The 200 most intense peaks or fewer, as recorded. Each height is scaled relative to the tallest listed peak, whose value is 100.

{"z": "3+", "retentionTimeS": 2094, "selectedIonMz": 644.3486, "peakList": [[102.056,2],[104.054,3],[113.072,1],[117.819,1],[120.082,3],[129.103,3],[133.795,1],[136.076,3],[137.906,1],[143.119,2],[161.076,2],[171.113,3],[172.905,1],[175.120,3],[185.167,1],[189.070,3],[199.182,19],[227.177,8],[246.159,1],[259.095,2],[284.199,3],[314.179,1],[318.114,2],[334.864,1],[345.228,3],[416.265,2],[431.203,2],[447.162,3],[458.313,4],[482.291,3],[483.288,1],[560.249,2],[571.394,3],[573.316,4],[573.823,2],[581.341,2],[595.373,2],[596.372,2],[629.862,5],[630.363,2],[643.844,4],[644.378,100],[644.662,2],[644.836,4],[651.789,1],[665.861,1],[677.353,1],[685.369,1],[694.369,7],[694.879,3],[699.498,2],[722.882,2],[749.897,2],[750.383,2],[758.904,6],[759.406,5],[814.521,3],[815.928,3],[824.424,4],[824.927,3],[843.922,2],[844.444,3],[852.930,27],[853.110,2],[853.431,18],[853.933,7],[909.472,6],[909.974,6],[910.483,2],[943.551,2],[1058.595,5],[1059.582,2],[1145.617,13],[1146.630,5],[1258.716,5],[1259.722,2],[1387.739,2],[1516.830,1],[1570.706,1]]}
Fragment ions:
y1 +R: 175.120
y2 +A: 246.159
y3 +V: 345.228
y4 +I: 458.313
y5 +L: 571.394
y6 +K: 699.498
y7 +D: 814.521
y8 +E: 943.551
y9 +D: 1058.595
y10 +S: 1145.617
y10++: 573.316
y11 +L: 1258.716
y11++: 629.862
y12 +E: 1387.739
y12++: 694.369
y13++ +E: 758.904
y14++ +M: 824.424
y15++ +G: 852.930
y16++ +L: 909.472
b2 +IL: 227.177
b3 +G: 284.199
y12-H2O++: 685.369
y13-H2O++: 749.897
y13-NH3++: 750.383
y15-H2O++: 843.922
a2: 199.182
int. LG-CO: 143.119
int. GM-CO: 161.076
int. LG: 171.113
int. GM: 189.070
int. EE: 259.095
int. GME: 318.114
int. LGME: 431.203
int. GMEE: 447.162
imm. E: 102.056
imm. M: 104.054
y10++ isotope: 573.823
y11++ isotope: 630.363
y13++ isotope: 759.406
y14++ isotope: 824.927
y15++ isotope: 853.431
y15++ 2nd isotope: 853.933
y16++ isotope: 909.974
y16++ 2nd isotope: 910.483
y10 isotope: 1146.630
y11 isotope: 1259.722
Top candidate: ILGMEELSDEDKLIVAR 0.99
PTMs: none | Molecular formula: C83H143N21O29S | Error: +8.2 ppm | Bond coverage: 16 of 16 | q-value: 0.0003 | Neutral mass: 1930.024 Da | Termini: one end was not made by the enzyme | Residues the ladder does not order: none

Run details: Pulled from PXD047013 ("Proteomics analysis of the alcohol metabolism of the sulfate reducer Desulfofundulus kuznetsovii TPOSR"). Biological source: Desulfofundulus sp. TPOSR. Experimental condition: strain: TPOSR (DSM 110707); genome: GCF_011393055.1; material: cells; treatment: lactate (20 mM) as electron donor; time: mid-exponential phase. Enzyme: trypsin. For these measurements the instrument was Orbitrap Exploris 480 and fragmentation was done by HCD.